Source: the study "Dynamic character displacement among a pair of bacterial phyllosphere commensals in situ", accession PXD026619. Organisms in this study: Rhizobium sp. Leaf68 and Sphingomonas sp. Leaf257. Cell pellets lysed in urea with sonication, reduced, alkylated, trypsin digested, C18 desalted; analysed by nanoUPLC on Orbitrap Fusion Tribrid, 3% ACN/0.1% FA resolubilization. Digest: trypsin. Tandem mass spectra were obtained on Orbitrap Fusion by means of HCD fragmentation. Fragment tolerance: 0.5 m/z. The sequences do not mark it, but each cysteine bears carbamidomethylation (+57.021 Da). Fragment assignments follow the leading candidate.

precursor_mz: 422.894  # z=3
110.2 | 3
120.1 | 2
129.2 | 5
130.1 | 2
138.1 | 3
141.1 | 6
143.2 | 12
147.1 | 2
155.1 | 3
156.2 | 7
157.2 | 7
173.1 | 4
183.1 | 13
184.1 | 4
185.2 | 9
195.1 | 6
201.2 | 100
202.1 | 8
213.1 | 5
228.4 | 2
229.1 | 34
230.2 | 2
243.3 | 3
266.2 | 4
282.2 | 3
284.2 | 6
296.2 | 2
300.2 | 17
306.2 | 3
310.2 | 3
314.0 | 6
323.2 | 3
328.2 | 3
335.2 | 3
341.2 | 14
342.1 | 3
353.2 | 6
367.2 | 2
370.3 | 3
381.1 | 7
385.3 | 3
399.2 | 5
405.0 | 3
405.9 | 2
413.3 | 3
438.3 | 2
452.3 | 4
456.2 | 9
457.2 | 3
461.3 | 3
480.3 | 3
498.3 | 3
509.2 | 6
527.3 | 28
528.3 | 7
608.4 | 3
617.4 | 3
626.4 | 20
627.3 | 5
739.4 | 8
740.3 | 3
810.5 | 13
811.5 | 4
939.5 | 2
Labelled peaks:
129.2: y1-H2O
147.1: y1
201.2: a2
229.1: b2
284.2: y2
300.2: a3
310.2: b3-H2O
323.2: y3-H2O
328.2: b3
341.2: y3
370.3: y7²⁺
456.2: y4
509.2: y5-H2O
527.3: y5
626.4: y6
627.3: y6+i
739.4: y7
810.5: y8
939.5: y9
ID: DLVEALVADGHK - 99%
PTMs: none; Monoisotopic mass: 1265.6616 Da; Explained intensity: 59%; Residues whose order the peaks leave open: D1-L2